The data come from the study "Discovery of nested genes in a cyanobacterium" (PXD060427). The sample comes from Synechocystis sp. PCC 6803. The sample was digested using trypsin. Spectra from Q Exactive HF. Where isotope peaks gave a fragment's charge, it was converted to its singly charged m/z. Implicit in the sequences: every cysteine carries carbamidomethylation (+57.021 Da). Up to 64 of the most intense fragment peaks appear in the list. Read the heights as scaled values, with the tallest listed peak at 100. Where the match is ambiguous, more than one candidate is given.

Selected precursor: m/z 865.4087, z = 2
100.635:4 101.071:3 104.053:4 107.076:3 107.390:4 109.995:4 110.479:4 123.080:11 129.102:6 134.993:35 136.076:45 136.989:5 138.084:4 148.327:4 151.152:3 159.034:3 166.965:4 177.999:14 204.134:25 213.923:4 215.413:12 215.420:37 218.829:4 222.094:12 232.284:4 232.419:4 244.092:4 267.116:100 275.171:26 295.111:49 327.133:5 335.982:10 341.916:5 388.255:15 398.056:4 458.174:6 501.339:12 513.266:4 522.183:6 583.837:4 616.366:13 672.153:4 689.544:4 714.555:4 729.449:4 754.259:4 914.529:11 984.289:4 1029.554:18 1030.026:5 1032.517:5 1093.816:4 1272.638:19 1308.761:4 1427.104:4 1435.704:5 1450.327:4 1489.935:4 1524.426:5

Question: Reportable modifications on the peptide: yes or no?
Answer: Nope.

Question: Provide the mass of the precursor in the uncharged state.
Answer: The value is 1728.803 Da, the product of (m/z − 1.00728) and 2.

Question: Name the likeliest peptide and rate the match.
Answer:
1. MYYDQDANLDLLAGK 0.99

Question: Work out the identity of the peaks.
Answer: 204.13 [y2] | 275.17 [y3] | 388.26 [y4] | 501.34 [y5] | 616.37 [y6] | 729.45 [y7] | 914.53 [y9] | 1029.55 [y10] | 1272.64 [y12] | 1435.70 [y13] | 295.11 [b2] | 458.17 [b3] | 129.10 [y1-H2O] | 267.12 [a2] | 244.09 [internal DQ] | 327.13 [internal YY] | 522.18 [internal YDQD] | 101.07 [imm. Q] | 104.05 [imm. M] | 136.08 [imm. Y]

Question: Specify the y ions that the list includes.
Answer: y2, y3, y4, y5, y6, y7, y9, y10, y12 and y13.

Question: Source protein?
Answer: Ketol-acid reductoisomerase (NADP(+)) (ilvC, P29107), residues 4 to 18.